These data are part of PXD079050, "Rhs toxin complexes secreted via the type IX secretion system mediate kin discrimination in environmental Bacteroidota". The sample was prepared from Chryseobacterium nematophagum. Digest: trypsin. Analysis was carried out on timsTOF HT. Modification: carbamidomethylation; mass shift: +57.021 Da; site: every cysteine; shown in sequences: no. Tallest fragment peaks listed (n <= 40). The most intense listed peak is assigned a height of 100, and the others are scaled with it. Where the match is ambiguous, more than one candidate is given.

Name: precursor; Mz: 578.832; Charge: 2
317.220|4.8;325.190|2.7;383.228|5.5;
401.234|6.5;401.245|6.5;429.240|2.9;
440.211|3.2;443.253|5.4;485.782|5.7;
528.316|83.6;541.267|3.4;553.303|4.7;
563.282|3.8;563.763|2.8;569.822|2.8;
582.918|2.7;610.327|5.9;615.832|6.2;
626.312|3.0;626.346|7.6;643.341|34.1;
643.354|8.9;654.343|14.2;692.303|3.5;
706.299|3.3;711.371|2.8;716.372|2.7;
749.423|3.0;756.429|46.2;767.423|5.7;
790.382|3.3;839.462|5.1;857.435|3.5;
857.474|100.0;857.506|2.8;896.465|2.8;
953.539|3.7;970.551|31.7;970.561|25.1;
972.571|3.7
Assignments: 317.220 y3 +IGK; 528.316 y5 +PN; 643.341 y6 +D; 756.429 y7 +L; 857.474 y8 +T; 429.240 y8++; 970.561 y9 +I; 485.782 y9++; 401.234 b4; 953.539 b9; 626.312 y6-NH3; 839.462 y8-H2O; 383.228 b4-H2O; 569.822 p-H2O++; 325.190 internal-PNI; 443.253 internal-ITLD
Possible peptides:
#1 SVITLDPNIGK	99%
Formula: C51H89N13O17; Monoisotopic mass: 1155.6499 Da; Matched intensity: 71%; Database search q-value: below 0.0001; Observed mass: 1155.649 Da; Residues the ladder does not order: S1-V2, P7-N8, G10-K11